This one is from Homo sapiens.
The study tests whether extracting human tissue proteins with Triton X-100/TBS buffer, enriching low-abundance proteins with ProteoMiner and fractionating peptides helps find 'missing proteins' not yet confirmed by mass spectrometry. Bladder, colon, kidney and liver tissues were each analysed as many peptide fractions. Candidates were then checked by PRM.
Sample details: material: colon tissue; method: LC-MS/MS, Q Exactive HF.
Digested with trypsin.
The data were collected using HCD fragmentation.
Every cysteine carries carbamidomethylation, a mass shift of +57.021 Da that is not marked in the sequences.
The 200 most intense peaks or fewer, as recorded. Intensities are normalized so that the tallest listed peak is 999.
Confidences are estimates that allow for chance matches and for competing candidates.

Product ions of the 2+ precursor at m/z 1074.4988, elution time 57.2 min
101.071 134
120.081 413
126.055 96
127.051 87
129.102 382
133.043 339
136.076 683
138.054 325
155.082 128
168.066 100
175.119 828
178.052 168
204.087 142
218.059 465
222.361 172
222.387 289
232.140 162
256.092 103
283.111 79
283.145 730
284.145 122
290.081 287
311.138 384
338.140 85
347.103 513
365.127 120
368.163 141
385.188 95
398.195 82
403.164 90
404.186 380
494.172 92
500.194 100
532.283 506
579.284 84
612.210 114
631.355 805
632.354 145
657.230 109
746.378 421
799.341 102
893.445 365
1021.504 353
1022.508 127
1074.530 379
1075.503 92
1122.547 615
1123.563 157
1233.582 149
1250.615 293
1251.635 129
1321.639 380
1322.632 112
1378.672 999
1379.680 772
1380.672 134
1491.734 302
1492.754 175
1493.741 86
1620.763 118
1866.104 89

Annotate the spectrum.
175.119: y1; 404.186: y3; 532.283: y4; 631.355: y5; 746.378: y6; 893.445: y7; 1021.504: y8; 1122.547: y9; 1250.615: y10; 1321.639: y11; 1378.672: y12; 1491.734: y13; 311.138: b2; 368.163: b3; 657.230: b5; 1233.582: y10-NH3; 283.145: a2; 218.059: int. GC; 290.081: int. CE; 347.103: int. GCE; 365.127: int. FGC; 403.164: int. CEL; 494.172: int. FGCE; 101.071: Imm-Q; 120.081: Imm-F; 133.043: Imm-C(cam); 136.076: Imm-Y; 632.354: y5 iso1; 1022.508: y8 iso1; 1322.632: y11 iso1; 1379.680: y12 iso1; 1380.672: y12 iso2

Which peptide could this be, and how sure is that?
YFGCELGAQTQFDVKNDR (prob. 99%)

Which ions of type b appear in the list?
b2, b3 and b5.